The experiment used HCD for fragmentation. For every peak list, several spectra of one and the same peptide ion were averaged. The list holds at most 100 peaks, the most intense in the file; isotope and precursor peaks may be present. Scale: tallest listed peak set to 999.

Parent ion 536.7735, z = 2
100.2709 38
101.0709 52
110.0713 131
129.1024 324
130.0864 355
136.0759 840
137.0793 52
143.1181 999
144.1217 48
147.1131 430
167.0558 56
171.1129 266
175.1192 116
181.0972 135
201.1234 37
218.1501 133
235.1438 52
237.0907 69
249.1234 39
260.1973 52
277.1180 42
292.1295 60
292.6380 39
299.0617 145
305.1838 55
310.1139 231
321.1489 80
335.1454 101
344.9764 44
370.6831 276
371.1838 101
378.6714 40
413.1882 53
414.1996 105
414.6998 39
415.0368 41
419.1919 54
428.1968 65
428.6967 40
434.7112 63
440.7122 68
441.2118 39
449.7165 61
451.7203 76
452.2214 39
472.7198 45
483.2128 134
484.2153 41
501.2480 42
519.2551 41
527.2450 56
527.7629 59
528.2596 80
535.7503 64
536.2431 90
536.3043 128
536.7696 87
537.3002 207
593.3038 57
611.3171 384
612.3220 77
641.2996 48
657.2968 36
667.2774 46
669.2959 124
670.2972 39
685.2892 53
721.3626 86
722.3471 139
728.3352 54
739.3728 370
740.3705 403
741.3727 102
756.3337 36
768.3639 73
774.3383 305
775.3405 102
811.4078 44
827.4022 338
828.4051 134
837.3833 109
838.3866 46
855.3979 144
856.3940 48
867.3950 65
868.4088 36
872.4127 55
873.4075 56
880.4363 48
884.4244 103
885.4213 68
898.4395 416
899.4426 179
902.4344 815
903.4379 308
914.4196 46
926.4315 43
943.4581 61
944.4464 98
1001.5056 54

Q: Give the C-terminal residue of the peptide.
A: Lysine (K).

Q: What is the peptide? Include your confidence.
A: AVYQGAGVSAK plus a sodium ion in place of a proton (+21.982 Da), site not determined - 0.99

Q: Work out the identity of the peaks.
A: y7 611.3171 | y8 739.3728 | y9 902.4344 | y9 2+ 451.7203 | y10 1001.5056 | b2 171.1129 | b5 519.2551 | y7-H2O 593.3038 | y8-H2O 721.3626 | y8-NH3 722.3471 | y9-H2O 884.4244 | a2 143.1181 | parent-H2O 2+ 527.7629 | parent-NH3 2+ 528.2596 | parent 2+ 536.7696 | Q immonium 101.0709 | Y immonium 136.0759 | Y immonium isotope 137.0793 | a2 isotope 144.1217 | y9 2+ isotope 452.2214 | y7 isotope 612.3220 | y9-H2O isotope 885.4213 | y9 isotope 903.4379

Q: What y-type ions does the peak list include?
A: y7, y8, y9 and y10.

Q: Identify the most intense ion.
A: mz=143.1181; ion=a2; description=the first 2 residues (AV), charge 1+, minus CO

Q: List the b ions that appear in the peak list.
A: b2 and b5.